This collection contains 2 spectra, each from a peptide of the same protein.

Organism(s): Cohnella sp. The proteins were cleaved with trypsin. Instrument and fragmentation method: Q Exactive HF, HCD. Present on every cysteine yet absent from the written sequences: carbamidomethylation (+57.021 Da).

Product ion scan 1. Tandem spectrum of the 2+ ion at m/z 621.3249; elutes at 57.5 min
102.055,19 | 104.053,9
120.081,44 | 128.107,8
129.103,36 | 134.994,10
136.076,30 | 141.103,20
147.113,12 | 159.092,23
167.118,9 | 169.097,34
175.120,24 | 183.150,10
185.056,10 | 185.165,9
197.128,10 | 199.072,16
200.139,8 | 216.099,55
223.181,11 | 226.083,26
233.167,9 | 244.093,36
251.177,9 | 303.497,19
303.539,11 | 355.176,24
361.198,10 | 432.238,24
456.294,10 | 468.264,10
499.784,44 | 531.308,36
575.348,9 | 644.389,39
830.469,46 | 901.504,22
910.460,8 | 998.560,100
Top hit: NEPAWLVAWR
Chance of being right: 0.99
Fragment annotation: 102.055: imm. E | 141.103: PA-CO internal | 159.092: imm. W | 169.097: PA internal | 175.120: y1 | 216.099: a2 | 226.083: b2-H2O | 244.093: b2 | 355.176: PAW internal | 361.198: y2 | 432.238: y3 | 468.264: PAWL internal | 499.784: y8(2+) | 531.308: y4 | 644.389: y5 | 830.469: y6 | 901.504: y7 | 998.560: y8

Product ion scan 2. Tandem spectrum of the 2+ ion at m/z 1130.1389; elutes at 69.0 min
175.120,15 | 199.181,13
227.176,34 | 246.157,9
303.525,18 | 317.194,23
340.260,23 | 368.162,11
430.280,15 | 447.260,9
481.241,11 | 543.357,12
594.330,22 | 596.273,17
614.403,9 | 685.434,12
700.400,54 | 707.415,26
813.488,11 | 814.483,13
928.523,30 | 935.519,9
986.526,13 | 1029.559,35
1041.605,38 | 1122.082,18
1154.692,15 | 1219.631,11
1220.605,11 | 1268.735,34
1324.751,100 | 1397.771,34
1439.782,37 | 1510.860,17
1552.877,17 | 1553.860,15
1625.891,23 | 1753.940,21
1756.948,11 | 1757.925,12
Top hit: LIIYGFLDPVVSEIPLESVR
Chance of being right: 0.99
Fragment annotation: 175.120: y1 | 199.181: a2 | 227.176: b2 | 340.260: b3 | 368.162: YGF internal | 447.260: IIYG internal | 700.400: y6 | 707.415: b6 | 813.488: y7 | 935.519: b8 | 1029.559: y9 | 1324.751: y12 | 1439.782: y13 | 1552.877: y14 | 1756.948: y16
Likely also present: TTGFTGADLENLLNEAALLAAR (2+), giving 246.157: y2 | 317.194: y3 | 430.280: y4 | 614.403: y6 | 685.434: y7 | 814.483: y8 | 928.523: y9 | 1041.605: y10 | 1154.692: y11 | 1268.735: y12 | 1397.771: y13 | 1510.860: y14 | 1625.891: y15 | 1753.940: y17

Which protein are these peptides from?
Fe-S cluster assembly protein SufD (sufD, A0ABT6TEN9, Cohnella hashimotonis).

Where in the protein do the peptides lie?
NEPAWLVAWR (21-30), LIIYGFLDPVVSEIPLESVR (401-420).

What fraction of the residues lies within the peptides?
7% coverage, from 30 of 432 residues.